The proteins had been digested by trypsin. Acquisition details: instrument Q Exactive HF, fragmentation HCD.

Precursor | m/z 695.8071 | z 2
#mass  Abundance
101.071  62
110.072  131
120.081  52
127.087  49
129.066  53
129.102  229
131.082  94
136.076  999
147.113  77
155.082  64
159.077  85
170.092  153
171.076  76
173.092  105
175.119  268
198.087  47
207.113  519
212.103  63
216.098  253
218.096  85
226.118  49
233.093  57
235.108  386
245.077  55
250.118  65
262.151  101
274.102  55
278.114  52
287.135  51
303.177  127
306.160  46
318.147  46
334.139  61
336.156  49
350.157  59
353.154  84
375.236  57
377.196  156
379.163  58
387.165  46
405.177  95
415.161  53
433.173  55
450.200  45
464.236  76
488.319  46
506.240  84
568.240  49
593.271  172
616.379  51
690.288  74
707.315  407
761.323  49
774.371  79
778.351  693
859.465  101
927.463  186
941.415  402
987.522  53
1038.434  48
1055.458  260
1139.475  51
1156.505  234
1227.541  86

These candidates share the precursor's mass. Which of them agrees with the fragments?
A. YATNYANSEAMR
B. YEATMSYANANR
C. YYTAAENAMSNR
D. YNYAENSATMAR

A, which is YATNYANSEAMR. Matched ions (b and y): 14 for A, 2 for B, 2 for C and 4 for D.

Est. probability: 99%
Peaks accounted for: [(175.119, "y1"), (306.160, "y2"), (377.196, "y3"), (506.240, "y4"), (593.271, "y5"), (707.315, "y6"), (778.351, "y7"), (941.415, "y8"), (1055.458, "y9"), (1156.505, "y10"), (1227.541, "y11"), (235.108, "b2"), (336.156, "b3"), (450.200, "b4"), (690.288, "y6-NH3"), (761.323, "y7-NH3"), (1038.434, "y9-NH3"), (1139.475, "y10-NH3"), (318.147, "b3-H2O"), (433.173, "b4-NH3"), (207.113, "a2"), (155.082, "int(AT-H2O)"), (173.092, "int(AT)"), (198.087, "int(TN-H2O)"), (216.098, "int(TN)"), (250.118, "int(NY-CO)"), (278.114, "int(NY)"), (287.135, "int(ATN)"), (379.163, "int(TNY)"), (136.076, "immonium Y")]